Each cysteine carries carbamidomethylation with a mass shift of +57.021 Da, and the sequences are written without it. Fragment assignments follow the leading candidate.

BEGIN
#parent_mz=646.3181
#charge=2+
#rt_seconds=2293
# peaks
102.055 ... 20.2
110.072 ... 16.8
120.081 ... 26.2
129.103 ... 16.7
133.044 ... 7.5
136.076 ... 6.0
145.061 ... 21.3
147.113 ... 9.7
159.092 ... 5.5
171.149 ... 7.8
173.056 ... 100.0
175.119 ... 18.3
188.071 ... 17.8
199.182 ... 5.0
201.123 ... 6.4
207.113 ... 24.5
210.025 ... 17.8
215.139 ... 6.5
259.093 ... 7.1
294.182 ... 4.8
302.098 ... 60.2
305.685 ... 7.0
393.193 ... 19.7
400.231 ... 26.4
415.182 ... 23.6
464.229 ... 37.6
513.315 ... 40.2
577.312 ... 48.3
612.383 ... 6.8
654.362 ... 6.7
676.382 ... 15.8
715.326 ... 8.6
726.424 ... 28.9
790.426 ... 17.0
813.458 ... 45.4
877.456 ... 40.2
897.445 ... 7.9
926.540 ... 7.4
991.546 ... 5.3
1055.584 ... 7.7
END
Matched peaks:
* 175.119 = y1 +R
* 393.193 = y3 +AM[Oxidation]
* 464.229 = y4 +A
* 577.312 = y5 +L
* 676.382 = y6 +V
* 790.426 = y7 +N
* 877.456 = y8 +S
* 173.056 = b1 +[Carbamyl]-E
* 302.098 = b2 +E
* 415.182 = b3 +L
* 715.326 = b6 +SNV
* 400.231 = y4-CH4SO
* 513.315 = y5-CH4SO
* 612.383 = y6-CH4SO
* 726.424 = y7-CH4SO
* 813.458 = y8-CH4SO
* 926.540 = y9-CH4SO
* 1055.584 = y10-CH4SO
* 145.061 = a1
* 201.123 = internal LS
* 102.055 = immonium E
Proposed peptides:
* [Carbamyl]-EELSNVLAAM[Oxidation]R (confidence 0.90)
Calculated monoisotopic mass: 1290.6238 Da
Mass error: -1.7 ppm
Cleavages seen: 9 of 10
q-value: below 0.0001
From protein: Large ribosomal subunit protein eL36 (Rpl36, P47964)
Position in protein: 88-98
Species: Mus musculus
Order not fixed by the main ion series: A9-M10

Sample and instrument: Source species: Mus musculus. Recorded for this sample: strain: NIH3T3; material: cell lysate; extract: biotinylated 20(S)-hydroxycholesterol probe pulldown. The proteins had been digested by trypsin. Fragmented using HCD.